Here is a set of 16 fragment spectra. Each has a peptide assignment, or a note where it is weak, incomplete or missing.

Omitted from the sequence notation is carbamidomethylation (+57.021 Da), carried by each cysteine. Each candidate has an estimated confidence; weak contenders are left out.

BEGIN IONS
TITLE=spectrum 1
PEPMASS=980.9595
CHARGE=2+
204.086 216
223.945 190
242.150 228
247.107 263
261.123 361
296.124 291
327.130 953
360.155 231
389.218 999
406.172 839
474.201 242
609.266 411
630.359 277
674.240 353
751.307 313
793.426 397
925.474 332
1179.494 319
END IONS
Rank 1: FPDNYNSPTPYKIQYN
Conf.: probable, 90%
Calculated mass: 1959.9003 Da; Matched intensity: 31%; Precursor neutral mass: 1959.904 Da; Order not fixed by the main ion series: F1-D3, Y5-N6, S7-T9, P10-Q14, Y15-N16
Labelled peaks: y3-H2O = 406.172 | y7 = 925.474 | b6 = 751.307 | y2 = 296.124 | b4 = 474.201 | b3 = 360.155

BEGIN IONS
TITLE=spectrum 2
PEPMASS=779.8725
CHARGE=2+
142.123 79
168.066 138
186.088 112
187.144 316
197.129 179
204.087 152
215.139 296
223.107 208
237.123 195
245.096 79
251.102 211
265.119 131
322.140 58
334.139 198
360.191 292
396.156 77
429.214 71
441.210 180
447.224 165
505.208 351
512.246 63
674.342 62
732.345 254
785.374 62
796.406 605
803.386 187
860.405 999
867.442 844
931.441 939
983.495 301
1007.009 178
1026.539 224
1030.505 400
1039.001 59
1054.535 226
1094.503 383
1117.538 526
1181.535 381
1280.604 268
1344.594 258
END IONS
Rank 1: ITYSYAGARAPM[Oxidation]GQG
Conf.: secure, 99%
Calculated mass: 1557.7246 Da; Matched intensity: 90%; Precursor neutral mass: 1557.730 Da; Order not fixed by the main ion series: I1-T2, P11-G15
Labelled peaks: y9 = 860.405 | y10 = 931.441 | y10-CH4SO = 867.442 | y9-CH4SO = 796.406 | y12-CH4SO = 1117.538 | y11-CH4SO = 1030.505 | y11 = 1094.503 | y12 = 1181.535 | y5 = 505.208 | a2 = 187.144 | b9 = 983.495 | b2 = 215.139 | b3-H2O = 360.191 | b12-H2O = 1280.604 | y13 = 1344.594 | y7 = 732.345 | b10 = 1054.535 | a10 = 1026.539 | int. YS = 251.102 | int. YS-CO = 223.107 | int. TY-CO = 237.123 | y8 = 803.386 | y5-CH4SO = 441.210 | b2-H2O = 197.129 | b4-H2O = 447.224 | int. TY = 265.119 | y2-H2O = 186.088 | int. PM[Oxidation] = 245.096 | y6-CH4SO = 512.246 | int. SYA = 322.140

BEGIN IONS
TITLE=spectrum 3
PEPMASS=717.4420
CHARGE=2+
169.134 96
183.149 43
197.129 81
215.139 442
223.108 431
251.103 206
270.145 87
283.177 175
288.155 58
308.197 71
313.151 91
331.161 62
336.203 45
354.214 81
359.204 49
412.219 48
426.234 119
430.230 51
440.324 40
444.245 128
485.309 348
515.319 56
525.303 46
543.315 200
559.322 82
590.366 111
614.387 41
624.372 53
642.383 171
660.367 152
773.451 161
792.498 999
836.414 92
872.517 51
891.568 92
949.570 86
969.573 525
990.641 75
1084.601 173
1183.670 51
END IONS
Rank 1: DSKIVVPPLPGKAL
Conf.: probable, 90%
Calculated mass: 1432.8654 Da; Matched intensity: 54%; Precursor neutral mass: 1432.869 Da; Order not fixed by the main ion series: D1-K3, P7-L9, P10-L14
Labelled peaks: y8 = 792.498 | y5 = 485.309 | b5 = 543.315 | int. PGK = 283.177 | b6 = 642.383 | b4 = 444.245 | b4-H2O = 426.234 | int. PPLPGK = 590.366 | int. VP-CO = 169.134 | y9 = 891.568 | b3-H2O = 313.151 | b9 = 949.570 | int. VP = 197.129 | int. PGKA = 354.214 | y10 = 990.641 | int. PPL = 308.197 | b3 = 331.161 | a5 = 515.319 | b6-H2O = 624.372 | b5-H2O = 525.303 | a6 = 614.387 | int. KIVV = 440.324

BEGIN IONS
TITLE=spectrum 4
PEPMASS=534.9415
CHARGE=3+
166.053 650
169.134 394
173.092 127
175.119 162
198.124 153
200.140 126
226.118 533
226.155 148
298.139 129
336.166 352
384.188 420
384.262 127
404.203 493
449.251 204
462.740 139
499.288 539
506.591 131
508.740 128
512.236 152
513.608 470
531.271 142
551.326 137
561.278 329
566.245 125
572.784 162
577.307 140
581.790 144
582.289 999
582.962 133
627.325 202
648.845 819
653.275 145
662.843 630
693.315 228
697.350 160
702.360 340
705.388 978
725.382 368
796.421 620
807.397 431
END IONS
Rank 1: VGKVDPEAPQPTHID
Conf.: probable, 90%
Calculated mass: 1601.8049 Da; Matched intensity: 41%; Precursor neutral mass: 1601.803 Da; Order not fixed by the main ion series: V1-V4, P6-E7, P9-Q10, P11-T12, H13-D15
Labelled peaks: y5 = 582.289 | b8 = 796.421 | b5 = 499.288 | y7++ = 404.203 | y7 = 807.397 | y3 = 384.188 | b7 = 725.382 | int. PTH = 336.166 | int. PQPTH = 561.278 | y6-NH3 = 693.315 | int. PTHI = 449.251 | int. PEA = 298.139 | b4 = 384.262

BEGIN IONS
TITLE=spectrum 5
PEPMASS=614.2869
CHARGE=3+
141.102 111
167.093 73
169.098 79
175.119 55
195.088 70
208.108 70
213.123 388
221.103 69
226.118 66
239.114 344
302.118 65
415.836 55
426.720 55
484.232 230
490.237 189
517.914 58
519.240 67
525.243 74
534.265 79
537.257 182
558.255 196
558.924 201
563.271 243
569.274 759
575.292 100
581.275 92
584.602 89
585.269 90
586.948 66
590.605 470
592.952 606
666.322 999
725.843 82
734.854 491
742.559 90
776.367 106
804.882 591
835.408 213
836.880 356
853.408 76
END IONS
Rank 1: APGM[Oxidation]HTYSQPYSSRSR
Conf.: probable, 90%
Calculated mass: 1839.8322 Da; Matched intensity: 56%; Precursor neutral mass: 1839.839 Da; Order not fixed by the main ion series: T6-Y7, S8-Q9, P10-S15
Labelled peaks: y11++ = 666.322 | p-CH4SO+++ = 592.952 | y14-CH4SO++ = 804.882 | y12++ = 734.854 | y15+++ = 590.605 | y14++ = 836.880 | y7-NH3 = 835.408 | y14+++ = 558.255 | a2 = 141.102 | y5-NH3 = 575.292 | y12-H2O++ = 725.843 | y9++ = 534.265 | b2 = 169.098 | b3-H2O = 208.108 | b3 = 226.118 | int. PGM[Oxidation] = 302.118 | y7++ = 426.720 | y1 = 175.119

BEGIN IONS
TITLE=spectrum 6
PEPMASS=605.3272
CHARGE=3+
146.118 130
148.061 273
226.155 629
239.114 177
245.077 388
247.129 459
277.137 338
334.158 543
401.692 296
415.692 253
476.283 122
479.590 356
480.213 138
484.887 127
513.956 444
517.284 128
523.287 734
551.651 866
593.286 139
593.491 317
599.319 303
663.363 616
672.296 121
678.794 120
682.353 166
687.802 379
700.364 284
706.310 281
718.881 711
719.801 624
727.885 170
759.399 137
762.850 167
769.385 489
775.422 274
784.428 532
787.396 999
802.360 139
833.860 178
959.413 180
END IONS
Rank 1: ELREATSPKANKEILD
Conf.: probable, 90%
Calculated mass: 1812.9581 Da; Matched intensity: 37%; Precursor neutral mass: 1812.960 Da; Order not fixed by the main ion series: E1-A5, P8-K12, L15-D16
Labelled peaks: b7 = 787.396 | b13-H2O++ = 718.881 | b12++ = 663.363 | b14++ = 784.428 | b7-H2O = 769.385 | y2 = 247.129 | b5 = 599.319 | b6 = 700.364 | b14-H2O++ = 775.422 | b13++ = 727.885 | b6-H2O = 682.353 | a7 = 759.399

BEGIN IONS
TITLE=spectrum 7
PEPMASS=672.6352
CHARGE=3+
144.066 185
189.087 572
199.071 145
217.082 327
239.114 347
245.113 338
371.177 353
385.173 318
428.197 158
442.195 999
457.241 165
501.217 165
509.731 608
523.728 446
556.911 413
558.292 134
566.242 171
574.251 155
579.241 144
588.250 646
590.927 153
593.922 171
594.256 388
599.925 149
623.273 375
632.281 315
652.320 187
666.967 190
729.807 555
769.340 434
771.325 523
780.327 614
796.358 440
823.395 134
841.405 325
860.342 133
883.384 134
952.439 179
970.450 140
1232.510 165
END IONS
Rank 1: DTVCRHNYEGPETHTSL
Conf.: secure, 99%
Calculated mass: 2014.8803 Da; Matched intensity: 62%; Precursor neutral mass: 2014.884 Da; Order not fixed by the main ion series: D1-T2, V3-R5, P11-E12, H14-L17
Labelled peaks: b7++ = 442.195 | b9++ = 588.250 | b13++ = 780.327 | a2 = 189.087 | b12++ = 729.807 | b13-H2O++ = 771.325 | b8++ = 523.728 | b6 = 769.340 | int. TH = 239.114 | b2 = 217.082 | y8 = 841.405 | b6++ = 385.173 | b5 = 632.281 | y9-H2O = 952.439 | b10 = 1232.510 | y4 = 457.241 | b2-H2O = 199.071 | b9-H2O++ = 579.241 | y9 = 970.450 | y8-H2O = 823.395 | y5 = 558.292 | b7 = 883.384

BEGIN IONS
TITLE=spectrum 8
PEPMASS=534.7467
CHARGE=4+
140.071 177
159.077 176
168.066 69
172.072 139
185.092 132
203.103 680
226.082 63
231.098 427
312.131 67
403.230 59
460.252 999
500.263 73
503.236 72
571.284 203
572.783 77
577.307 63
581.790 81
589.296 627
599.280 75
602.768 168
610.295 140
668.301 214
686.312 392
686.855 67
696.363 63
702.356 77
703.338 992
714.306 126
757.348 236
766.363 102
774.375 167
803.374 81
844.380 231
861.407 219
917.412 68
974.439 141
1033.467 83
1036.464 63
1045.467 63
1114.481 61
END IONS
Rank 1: TEDGDM[Oxidation]RLVNGASANEGRVE
Conf.: probable, 90%
Calculated mass: 2134.9549 Da; Matched intensity: 72%; Precursor neutral mass: 2134.958 Da; Order not fixed by the main ion series: T1-E2, D3-V9, N10-G11, R18-E20
Labelled peaks: y4 = 460.252 | y6 = 703.338 | a2 = 203.103 | y5 = 589.296 | b2 = 231.098 | y6-NH3 = 686.312 | y7-NH3 = 757.348 | y8-NH3 = 844.380 | y8 = 861.407 | y5-H2O = 571.284 | int. AS = 159.077 | b11++ = 602.768 | y7 = 774.375 | int. NG = 172.072 | b9 = 1033.467 | y3 = 403.230

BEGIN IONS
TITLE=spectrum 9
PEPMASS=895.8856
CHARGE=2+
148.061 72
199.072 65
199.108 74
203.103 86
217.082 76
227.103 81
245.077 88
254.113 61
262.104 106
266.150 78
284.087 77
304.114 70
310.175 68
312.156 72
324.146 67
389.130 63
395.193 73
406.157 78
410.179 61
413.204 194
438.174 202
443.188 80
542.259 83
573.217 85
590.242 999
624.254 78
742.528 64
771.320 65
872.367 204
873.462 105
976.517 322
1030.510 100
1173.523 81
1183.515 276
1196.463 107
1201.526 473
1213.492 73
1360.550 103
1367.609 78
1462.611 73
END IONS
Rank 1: ESITFWHNGEPSSGNE
Conf.: probable, 90%
Calculated mass: 1789.7544 Da; Matched intensity: 67%; Precursor neutral mass: 1789.757 Da; Order not fixed by the main ion series: E1-S2, I3-T4, W6-E10, P11-S12, S13-G14
Labelled peaks: y6 = 590.242 | b10 = 1201.526 | b10-H2O = 1183.515 | int. HNGE = 438.174 | b4-H2O = 413.204 | y11-NH3 = 1196.463 | y2 = 262.104 | y12 = 1360.550 | y2-NH3 = 245.077 | y6-NH3 = 573.217 | int. EP = 227.103 | int. PSSGN = 443.188 | b12-H2O = 1367.609 | y4 = 406.157 | b2 = 217.082 | int. EP-CO = 199.108 | y11 = 1213.492 | b3-H2O = 312.156 | y1 = 148.061 | int. WH = 324.146 | b2-H2O = 199.072 | y4-NH3 = 389.130

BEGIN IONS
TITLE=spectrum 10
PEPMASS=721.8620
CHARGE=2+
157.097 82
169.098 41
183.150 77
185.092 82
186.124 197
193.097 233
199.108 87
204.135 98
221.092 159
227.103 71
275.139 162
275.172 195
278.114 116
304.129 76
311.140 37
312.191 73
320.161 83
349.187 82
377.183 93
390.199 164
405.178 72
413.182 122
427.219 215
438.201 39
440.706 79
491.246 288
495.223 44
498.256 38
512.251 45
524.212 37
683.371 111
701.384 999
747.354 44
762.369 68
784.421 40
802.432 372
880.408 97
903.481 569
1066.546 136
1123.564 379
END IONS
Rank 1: VGYGYTTPLTDAGK
Conf.: secure, 99%
Calculated mass: 1441.7089 Da; Matched intensity: 80%; Precursor neutral mass: 1441.709 Da; Order not fixed by the main ion series: V1-G2, P8-L9, G13-K14
Labelled peaks: y7 = 701.384 | y9 = 903.481 | y11 = 1123.564 | y8 = 802.432 | y5 = 491.246 | int. GY-CO = 193.097 | int. PLTD = 427.219 | y2-H2O = 186.124 | y3 = 275.172 | y4 = 390.199 | int. GY = 221.092 | y10 = 1066.546 | int. GYG = 278.114 | y7-H2O = 683.371 | y2 = 204.135 | b4 = 377.183 | int. TP = 199.108 | b3 = 320.161 | b2 = 157.097 | a4 = 349.187 | int. TPL = 312.191 | y8-H2O = 784.421 | int. PLTDA = 498.256

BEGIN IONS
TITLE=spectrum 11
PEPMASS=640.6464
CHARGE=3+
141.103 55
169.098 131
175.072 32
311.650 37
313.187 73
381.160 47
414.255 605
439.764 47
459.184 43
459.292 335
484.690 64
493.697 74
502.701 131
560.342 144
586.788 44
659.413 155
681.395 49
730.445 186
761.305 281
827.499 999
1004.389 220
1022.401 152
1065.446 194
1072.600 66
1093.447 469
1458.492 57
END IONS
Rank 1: DSGRETDSSSAPAVTPSKK
Conf.: probable, 90%
Calculated mass: 1918.9232 Da; Matched intensity: 92%; Precursor neutral mass: 1918.917 Da; Order not fixed by the main ion series: D1-D7, P16-K19
Labelled peaks: y8 = 827.499 | y8++ = 414.255 | b11 = 1093.447 | y4 = 459.292 | b7 = 761.305 | b10-H2O = 1004.389 | a11 = 1065.446 | y7 = 730.445 | y6 = 659.413 | b10 = 1022.401 | y5 = 560.342 | b10-H2O++ = 502.701 | int. AP = 169.098 | int. PSK = 313.187 | y11 = 1072.600 | int. AP-CO = 141.103 | b7++ = 381.160 | b9-H2O++ = 459.184 | a2 = 175.072

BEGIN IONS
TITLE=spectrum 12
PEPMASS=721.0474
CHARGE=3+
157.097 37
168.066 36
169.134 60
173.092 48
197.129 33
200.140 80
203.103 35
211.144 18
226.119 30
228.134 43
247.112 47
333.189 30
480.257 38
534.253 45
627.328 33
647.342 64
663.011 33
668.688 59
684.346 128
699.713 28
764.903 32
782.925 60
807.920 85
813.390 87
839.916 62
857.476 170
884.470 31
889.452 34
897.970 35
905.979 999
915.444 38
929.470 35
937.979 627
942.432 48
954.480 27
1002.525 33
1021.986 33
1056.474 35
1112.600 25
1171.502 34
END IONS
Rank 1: SAKPVSQMRM[Oxidation]ATPLLMRPM
Conf.: uncertain, 55%
Alternatives: SAKPVSQM[Oxidation]RMATPLLMRPM (outside chance, 30%)
Precursor neutral mass: 2160.120 Da
Labelled peaks under the best match: y16-CH4SO++ = 905.979 | y16++ = 937.979 | y7 = 857.476 | y14-CH4SO++ = 807.920 | y5 = 647.342 | y14++ = 839.916 | y2 = 247.112 | y4 = 534.253 | y16-NH3++ = 929.470 | y15++ = 889.452 | p-CH4SO+++ = 699.713 | y10-CH4SO = 1112.600

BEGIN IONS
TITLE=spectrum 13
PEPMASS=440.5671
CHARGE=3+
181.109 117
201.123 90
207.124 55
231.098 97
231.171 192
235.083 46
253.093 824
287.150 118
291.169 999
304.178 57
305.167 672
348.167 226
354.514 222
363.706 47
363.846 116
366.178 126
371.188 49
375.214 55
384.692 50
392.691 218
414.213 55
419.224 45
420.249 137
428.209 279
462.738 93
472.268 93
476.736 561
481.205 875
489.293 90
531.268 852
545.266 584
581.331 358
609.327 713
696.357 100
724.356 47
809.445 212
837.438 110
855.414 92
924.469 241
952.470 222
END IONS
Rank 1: EINGPISSYQVL
Conf.: probable, 90%
Calculated mass: 1318.6769 Da; Matched intensity: 12%; Precursor neutral mass: 1318.679 Da; Order not fixed by the main ion series: E1-P5, S8-Q10, V11-L12
Labelled peaks: y5 = 609.327 | y7 = 809.445 | y2 = 231.171 | y6 = 696.357
Likely also present: HDLDFRAPHVL [z=3] - b2 = 253.093 | b3 = 366.178 | b4 = 481.205 | b7 = 855.414 | b8 = 952.470

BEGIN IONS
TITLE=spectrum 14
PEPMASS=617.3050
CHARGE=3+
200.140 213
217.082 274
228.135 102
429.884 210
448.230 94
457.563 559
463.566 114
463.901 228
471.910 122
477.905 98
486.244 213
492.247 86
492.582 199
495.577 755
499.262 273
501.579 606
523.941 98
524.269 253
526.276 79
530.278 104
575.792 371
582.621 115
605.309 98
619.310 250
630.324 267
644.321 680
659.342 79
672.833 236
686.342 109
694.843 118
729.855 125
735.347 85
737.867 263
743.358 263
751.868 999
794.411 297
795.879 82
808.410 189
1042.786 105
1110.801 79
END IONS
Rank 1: NLRDNYRFAHTNIES
Conf.: secure, 99%
Calculated mass: 1848.8867 Da; Matched intensity: 37%; Precursor neutral mass: 1848.893 Da; Order not fixed by the main ion series: N1-L2, R3-D4, N5-A9, E14-S15
Labelled peaks: b12++ = 751.868 | b10++ = 644.321 | b9++ = 575.792 | y2-H2O = 217.082 | b4 = 499.262 | b12-NH3++ = 743.358 | a2 = 200.140 | b13++ = 808.410 | b11++ = 694.843 | b2 = 228.135

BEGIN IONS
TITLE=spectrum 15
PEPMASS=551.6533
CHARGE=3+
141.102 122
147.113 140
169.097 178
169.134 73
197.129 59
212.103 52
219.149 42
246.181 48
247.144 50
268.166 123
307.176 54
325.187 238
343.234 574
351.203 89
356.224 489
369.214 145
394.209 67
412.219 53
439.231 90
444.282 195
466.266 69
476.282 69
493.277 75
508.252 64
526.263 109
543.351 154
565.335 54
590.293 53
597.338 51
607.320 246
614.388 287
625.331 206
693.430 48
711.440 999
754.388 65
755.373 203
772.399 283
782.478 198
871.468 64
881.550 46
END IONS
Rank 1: NPLNSVFVAPAVTPVK
Conf.: secure, 99%
Calculated mass: 1651.9297 Da; Matched intensity: 94%; Precursor neutral mass: 1651.938 Da; Order not fixed by the main ion series: N1-P2
Labelled peaks: y7 = 711.440 | y3 = 343.234 | y7++ = 356.224 | y6 = 614.388 | b7 = 772.399 | b6-H2O = 607.320 | b3 = 325.187 | b6 = 625.331 | b7-NH3 = 755.373 | y8 = 782.478 | y4 = 444.282 | int. AP = 169.097 | y5 = 543.351 | int. PAVT = 369.214 | y1 = 147.113 | int. VAP = 268.166 | int. AP-CO = 141.102 | b5 = 526.263 | b4 = 439.231 | int. PV-CO = 169.134 | int. PAVTP = 466.266 | b7-H2O = 754.388 | b8 = 871.468 | b5-H2O = 508.252 | int. PV = 197.129 | b3-H2O = 307.176 | int. PAVTPV = 565.335 | int. PLNS = 412.219 | b2 = 212.103 | a6 = 597.338 | int. VF = 247.144 | y2 = 246.181 | y7-H2O = 693.430 | y9 = 881.550 | int. VF-CO = 219.149

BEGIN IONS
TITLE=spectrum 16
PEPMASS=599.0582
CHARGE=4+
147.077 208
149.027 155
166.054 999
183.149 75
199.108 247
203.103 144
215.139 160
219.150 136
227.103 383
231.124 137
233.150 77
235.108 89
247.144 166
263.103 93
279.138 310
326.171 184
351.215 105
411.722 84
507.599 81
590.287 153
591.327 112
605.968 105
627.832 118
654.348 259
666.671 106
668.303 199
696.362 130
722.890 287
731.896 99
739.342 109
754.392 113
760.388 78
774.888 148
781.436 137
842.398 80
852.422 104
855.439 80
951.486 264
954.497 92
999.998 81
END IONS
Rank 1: PEVKAEPAENNLEKHELSVIM[Oxidation]
Conf.: probable, 90%
Calculated mass: 2392.1944 Da; Matched intensity: 48%; Precursor neutral mass: 2392.204 Da; Order not fixed by the main ion series: P1-E2, K4-E6, P7-A8, L12-E16, L17-V19
Labelled peaks: y1 = 166.054 | b2 = 227.103 | y2 = 279.138 | b9 = 951.486 | b6 = 654.348 | a2 = 199.108 | b3 = 326.171 | y2-CH4SO = 215.139 | b11++ = 590.287 | b16+++ = 605.968 | b8++ = 411.722 | b18-NH3++ = 999.998

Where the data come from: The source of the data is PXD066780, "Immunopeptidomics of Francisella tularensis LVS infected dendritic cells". Data were acquired on peptides that had not been treated with a protease. The instrument used was Q Exactive.